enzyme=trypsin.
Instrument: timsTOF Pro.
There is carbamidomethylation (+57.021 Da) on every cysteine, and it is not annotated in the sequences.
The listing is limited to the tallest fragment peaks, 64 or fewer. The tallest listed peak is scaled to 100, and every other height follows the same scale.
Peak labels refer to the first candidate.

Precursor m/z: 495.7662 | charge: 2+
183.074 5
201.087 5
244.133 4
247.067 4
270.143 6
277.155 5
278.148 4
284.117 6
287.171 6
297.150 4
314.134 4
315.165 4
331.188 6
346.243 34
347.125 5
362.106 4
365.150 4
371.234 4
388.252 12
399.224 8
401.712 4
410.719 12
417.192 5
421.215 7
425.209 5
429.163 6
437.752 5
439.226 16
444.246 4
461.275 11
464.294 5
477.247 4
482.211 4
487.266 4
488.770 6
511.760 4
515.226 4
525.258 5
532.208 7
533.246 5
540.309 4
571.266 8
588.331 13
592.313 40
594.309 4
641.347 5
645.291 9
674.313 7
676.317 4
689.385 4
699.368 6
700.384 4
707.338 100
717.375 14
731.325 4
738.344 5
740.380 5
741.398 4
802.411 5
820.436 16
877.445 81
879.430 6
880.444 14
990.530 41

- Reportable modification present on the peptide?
  No modification to report.

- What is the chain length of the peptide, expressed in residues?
  9 amino acid residues.

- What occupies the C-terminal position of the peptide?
  Lysine (K).

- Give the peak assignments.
  y3+ +KAK	346.243
y4+ +D	461.275
y5+ +M	592.313
y6+ +D	707.338
y7++ +I	410.719
y8+ +G	877.445
y8++	439.226
b4+	399.224
b6+ +MD	645.291
y4-NH3+	444.246
y7-H2O+	802.411
y7-H2O++	401.712
parent+	990.530
internal DKA	315.165

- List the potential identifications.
  LGIDMDKAK
How sure: 99%
Other candidates: none

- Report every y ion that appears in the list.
  y3, y4, y5, y6, y7 and y8.

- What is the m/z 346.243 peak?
  The peak at m/z 346.243 comes from y3+, that is, the last 3 residues (KAK), charge 1+.